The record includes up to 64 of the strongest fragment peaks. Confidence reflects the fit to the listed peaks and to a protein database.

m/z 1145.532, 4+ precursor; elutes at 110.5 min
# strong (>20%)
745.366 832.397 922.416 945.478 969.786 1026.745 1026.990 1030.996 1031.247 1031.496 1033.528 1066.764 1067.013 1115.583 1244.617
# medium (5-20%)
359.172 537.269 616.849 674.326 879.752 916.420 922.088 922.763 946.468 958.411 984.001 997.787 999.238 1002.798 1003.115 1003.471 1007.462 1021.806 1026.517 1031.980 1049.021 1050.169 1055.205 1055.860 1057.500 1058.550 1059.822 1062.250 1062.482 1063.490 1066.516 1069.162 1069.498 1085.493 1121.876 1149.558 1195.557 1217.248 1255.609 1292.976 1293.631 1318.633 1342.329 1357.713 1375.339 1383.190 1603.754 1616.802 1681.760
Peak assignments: y4 at 537.269, y5 at 674.326, y6 at 745.366, y7 at 832.397, y8 at 945.478, y9 at 1058.550, y10 at 1115.583, y11 at 1244.617, y12 at 1357.713, y17 2+ at 984.001, y18 2+ at 1033.528, PFN internal at 359.172
Possible identities:
1. RAAPFNNWM(ox)ESAMEDLQDMFIVHTIEEIEGLISAHDQFK 50%
2. RAAPFNNWMESAM(ox)EDLQDMFIVHTIEEIEGLISAHDQFK 20%
3. RAAPFNNWMESAMEDLQDM(ox)FIVHTIEEIEGLISAHDQFK 15%
Observed mass: 4578.099 Da

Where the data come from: Sample from Homo sapiens. Conditions of this sample: material: lung tissue; clinical group: adjacent non-malignant lung tissue; method: nanoLC-MS/MS, Q Exactive Plus, data-dependent, label-free. Proteolysis: trypsin. Fragmentation type: HCD.